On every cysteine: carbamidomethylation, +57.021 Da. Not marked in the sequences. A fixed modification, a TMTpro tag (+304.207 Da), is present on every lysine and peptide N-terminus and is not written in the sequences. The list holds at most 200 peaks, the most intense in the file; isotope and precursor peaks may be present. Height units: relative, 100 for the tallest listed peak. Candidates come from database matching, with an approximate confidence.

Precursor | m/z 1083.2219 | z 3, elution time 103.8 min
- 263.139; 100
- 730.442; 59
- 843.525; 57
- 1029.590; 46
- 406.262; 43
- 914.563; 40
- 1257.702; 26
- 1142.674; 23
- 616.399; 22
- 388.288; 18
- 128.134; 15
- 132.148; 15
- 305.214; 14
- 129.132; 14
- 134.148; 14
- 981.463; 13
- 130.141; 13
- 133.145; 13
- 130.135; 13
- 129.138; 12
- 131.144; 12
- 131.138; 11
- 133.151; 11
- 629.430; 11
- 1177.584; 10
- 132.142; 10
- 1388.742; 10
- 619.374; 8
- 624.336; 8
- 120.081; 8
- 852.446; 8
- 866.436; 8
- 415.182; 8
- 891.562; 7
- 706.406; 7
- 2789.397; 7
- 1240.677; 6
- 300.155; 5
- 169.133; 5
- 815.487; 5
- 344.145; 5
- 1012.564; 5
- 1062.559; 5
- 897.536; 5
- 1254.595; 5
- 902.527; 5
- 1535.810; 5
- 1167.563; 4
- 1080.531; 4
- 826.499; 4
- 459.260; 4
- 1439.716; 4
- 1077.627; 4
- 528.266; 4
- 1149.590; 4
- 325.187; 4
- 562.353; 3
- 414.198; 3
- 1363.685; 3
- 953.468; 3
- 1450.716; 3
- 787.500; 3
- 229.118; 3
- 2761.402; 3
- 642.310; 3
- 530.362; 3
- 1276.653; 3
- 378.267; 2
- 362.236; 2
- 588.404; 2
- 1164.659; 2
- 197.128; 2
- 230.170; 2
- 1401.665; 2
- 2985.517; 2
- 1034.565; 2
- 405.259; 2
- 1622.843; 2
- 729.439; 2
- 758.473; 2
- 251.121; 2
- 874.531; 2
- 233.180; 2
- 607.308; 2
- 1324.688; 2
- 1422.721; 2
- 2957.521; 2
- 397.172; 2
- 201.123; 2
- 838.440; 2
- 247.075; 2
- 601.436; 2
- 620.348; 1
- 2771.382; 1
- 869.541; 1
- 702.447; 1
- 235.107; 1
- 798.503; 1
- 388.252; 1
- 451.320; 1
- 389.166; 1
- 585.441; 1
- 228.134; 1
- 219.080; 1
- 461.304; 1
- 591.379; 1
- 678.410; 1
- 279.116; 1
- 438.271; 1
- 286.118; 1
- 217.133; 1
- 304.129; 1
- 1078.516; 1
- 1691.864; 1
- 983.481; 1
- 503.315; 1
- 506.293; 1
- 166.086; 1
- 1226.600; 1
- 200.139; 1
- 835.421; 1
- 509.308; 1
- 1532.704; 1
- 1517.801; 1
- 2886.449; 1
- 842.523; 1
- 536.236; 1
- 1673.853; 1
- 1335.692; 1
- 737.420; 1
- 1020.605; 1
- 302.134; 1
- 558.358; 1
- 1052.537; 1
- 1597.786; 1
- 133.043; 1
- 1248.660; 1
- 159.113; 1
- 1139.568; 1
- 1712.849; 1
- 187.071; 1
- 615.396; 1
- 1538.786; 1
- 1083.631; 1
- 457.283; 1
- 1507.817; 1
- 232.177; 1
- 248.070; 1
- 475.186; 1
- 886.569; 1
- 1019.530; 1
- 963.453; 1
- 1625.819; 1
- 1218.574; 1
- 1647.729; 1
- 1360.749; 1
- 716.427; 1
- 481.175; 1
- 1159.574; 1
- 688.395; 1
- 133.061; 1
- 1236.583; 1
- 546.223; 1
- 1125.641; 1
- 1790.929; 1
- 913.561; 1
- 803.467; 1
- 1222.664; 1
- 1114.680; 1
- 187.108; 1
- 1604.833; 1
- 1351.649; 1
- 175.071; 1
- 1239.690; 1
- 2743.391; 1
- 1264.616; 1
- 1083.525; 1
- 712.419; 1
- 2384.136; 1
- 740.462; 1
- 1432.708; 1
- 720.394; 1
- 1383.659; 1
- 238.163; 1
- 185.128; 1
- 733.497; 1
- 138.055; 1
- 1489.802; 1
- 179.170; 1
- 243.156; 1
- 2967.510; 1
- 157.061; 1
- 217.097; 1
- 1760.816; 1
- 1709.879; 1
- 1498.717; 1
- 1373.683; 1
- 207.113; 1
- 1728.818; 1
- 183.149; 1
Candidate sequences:
#1 TPLNLADLDMFSSVDCSGEKPVPF	0.99
Elemental formula: C132[13C]14H229N29[15N]4O45S2 | Monoisotopic mass: 3246.6438 Da | Error: +0.0 ppm | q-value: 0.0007 | From protein: Synergin gamma (Synrg, Q9JKC9) | Termini: one end was not made by the enzyme | Order not shown by the fragments: none
Fragment assignments: y1 = 166.086, y2 = 263.139, y4 = 459.260, y5 = 891.562, y6 = 1020.605, y7 = 1077.627, y8 = 1164.659, y9 = 1324.688, y10 = 1439.716, y11 = 1538.786, y12 = 1625.819, y13 = 1712.849, b1 = 406.262, b2 = 503.315, b3 = 616.399, b4 = 730.442, b5 = 843.525, b6 = 914.563, b7 = 1029.590, b8 = 1142.674, b9 = 1257.702, b10 = 1388.742, b11 = 1535.810, b12 = 1622.843, b13 = 1709.879, b20 = 2789.397, b21 = 2886.449, b22 = 2985.517, y5-NH3 = 874.531, b5-NH3 = 826.499, b6-NH3 = 897.536, b7-NH3 = 1012.564, b8-NH3 = 1125.641, b9-H2O = 1239.690, b9-NH3 = 1240.677, b11-H2O = 1517.801, b12-H2O = 1604.833, b13-H2O = 1691.864, b14-H2O = 1790.929, b20-H2O = 2771.382, b22-H2O = 2967.510, a1 = 378.267, a3 = 588.404, a4 = 702.447, a6 = 886.569, a8 = 1114.680, a10 = 1360.749, a11 = 1507.817, a20 = 2761.402, a22 = 2957.521, int SS-H2O = 157.061, int SV-CO = 159.113, int PV-CO = 169.133, int SS = 175.071, int LA = 185.128, int AD = 187.071, int SV = 187.108, int PV = 197.128, int LN-CO = 200.139, int DL-CO = 201.123, int FS-CO = 207.113, int FS-H2O = 217.097, int DM-CO = 219.080, int LN = 228.134, int DL = 229.118, int FS = 235.107, int DM = 247.075, int CS = 248.070, int MF-CO = 251.121, int MF = 279.116, int LAD = 300.155, int SVD = 302.134, int PLN = 325.187, int DLD = 344.145, int SSVD = 389.166, int NLAD = 414.198, int ADLD = 415.182, int PLNL = 438.271, int DLDM = 475.186, int DMFS = 481.175, int PLNLA = 509.308, int KP = 530.362, int EK = 562.353, int GEK = 619.374, int PLNLAD = 624.336, int KPV = 629.430, int SGEK = 706.406, int GEKP = 716.427, int EKPV = 758.473, immonium F = 120.081, immonium C(cam) = 133.043, tag ion = 305.214, reporter ion = 128.134, reporter ion = 129.132, reporter ion = 129.138, reporter ion = 130.135, reporter ion = 130.141, reporter ion = 131.138, reporter ion = 131.144, reporter ion = 132.142, reporter ion = 132.148, reporter ion = 133.145, reporter ion = 133.151, reporter ion = 134.148

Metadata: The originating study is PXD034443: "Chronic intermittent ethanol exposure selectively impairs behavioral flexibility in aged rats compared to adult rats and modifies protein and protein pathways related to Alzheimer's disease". The sample derives from Rattus norvegicus. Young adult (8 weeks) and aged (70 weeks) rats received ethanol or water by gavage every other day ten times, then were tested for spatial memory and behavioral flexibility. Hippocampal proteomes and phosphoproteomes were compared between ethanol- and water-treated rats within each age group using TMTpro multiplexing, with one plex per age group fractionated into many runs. Experimental condition: material: hippocampus; time: aged (70 weeks old at start); tmt mix: ethanol gavage and water gavage rats; fraction: 6. Digestion protease: trypsin. Spectra were acquired on Q Exactive HF.